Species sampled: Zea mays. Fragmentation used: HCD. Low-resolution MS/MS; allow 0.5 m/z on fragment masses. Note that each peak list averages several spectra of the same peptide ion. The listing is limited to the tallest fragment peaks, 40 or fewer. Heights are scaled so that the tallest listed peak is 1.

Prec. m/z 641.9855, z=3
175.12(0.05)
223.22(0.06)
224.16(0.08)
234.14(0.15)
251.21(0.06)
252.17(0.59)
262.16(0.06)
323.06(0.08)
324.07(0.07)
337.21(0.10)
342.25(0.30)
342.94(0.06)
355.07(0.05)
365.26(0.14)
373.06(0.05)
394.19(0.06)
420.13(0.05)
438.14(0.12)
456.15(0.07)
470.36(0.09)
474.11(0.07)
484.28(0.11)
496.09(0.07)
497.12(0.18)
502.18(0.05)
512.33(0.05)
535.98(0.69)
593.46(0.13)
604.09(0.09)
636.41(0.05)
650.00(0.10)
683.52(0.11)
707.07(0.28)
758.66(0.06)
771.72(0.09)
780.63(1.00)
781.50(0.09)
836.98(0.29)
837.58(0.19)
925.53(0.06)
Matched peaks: 175.12 y1, 470.36 y4, 683.52 y6, 342.25 y6^2, 535.98 y11^2, 593.46 y12^2, 707.07 y14^2, 780.63 y15^2, 836.98 y16^2, 604.09 y17^3, 252.17 b3, 365.26 b4, 512.33 b5, 456.15 b9^2, 771.72 y15-18^2, 234.14 b3-18, 224.16 a3, 337.21 a4, 484.28 a5, 650.00 y13^2 or b14^2
Sequence: GGHIFNLDGAGSDGRPTPR [99%]
Chemical formula: C81H126N28O27; Matched intensity: 75%; Backbone bonds with an ion: 10 of 18